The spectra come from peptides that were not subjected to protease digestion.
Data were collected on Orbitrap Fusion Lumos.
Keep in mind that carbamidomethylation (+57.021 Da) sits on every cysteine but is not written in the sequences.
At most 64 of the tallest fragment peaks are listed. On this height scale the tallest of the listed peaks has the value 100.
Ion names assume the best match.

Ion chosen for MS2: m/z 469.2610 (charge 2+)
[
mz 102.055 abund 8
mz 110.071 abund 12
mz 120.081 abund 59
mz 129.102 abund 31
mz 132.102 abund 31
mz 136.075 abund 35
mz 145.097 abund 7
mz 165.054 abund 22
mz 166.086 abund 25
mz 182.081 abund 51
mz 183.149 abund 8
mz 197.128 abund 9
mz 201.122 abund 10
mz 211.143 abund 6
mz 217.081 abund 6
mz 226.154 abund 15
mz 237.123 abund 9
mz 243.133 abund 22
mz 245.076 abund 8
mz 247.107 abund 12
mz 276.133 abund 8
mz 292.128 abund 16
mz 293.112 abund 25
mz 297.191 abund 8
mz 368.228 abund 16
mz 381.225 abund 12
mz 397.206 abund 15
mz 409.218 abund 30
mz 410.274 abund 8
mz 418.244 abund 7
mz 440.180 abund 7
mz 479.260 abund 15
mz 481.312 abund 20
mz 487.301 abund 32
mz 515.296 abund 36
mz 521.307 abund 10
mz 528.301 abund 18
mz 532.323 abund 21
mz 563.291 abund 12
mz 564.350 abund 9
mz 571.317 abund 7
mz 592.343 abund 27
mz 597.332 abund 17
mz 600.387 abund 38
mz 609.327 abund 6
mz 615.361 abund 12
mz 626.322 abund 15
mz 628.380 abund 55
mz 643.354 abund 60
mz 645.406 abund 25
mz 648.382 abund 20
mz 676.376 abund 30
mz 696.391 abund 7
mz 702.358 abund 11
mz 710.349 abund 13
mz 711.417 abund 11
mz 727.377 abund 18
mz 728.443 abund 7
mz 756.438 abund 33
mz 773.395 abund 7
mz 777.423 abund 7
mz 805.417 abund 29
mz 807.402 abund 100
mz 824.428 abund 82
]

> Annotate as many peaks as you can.
* 120.081 = Imm-F
* 136.075 = Imm-Y
* 182.081 = y1
* 183.149 = a2
* 197.128 = b4-NH3²⁺
* 211.143 = b2
* 292.128 = y2-H2O
* 293.112 = y2-NH3
* 297.191 = int PKA
* 368.228 = int PKAA
* 410.274 = b4
* 418.244 = int KAAF
* 440.180 = y3-NH3
* 481.312 = b5
* 515.296 = int PKAAF
* 600.387 = a6
* 628.380 = b6
* 643.354 = int PKAAFQ
* 710.349 = y6-NH3
* 727.377 = y6
* 728.443 = a7
* 756.438 = b7
* 807.402 = y7-NH3
* 824.428 = y7

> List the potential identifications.
  LPKAAFQY 0.99

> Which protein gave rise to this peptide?
Protein Red (IK, Q13123, Homo sapiens), residues 499 to 506.

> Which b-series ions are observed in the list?
b2, b4, b5, b6 and b7.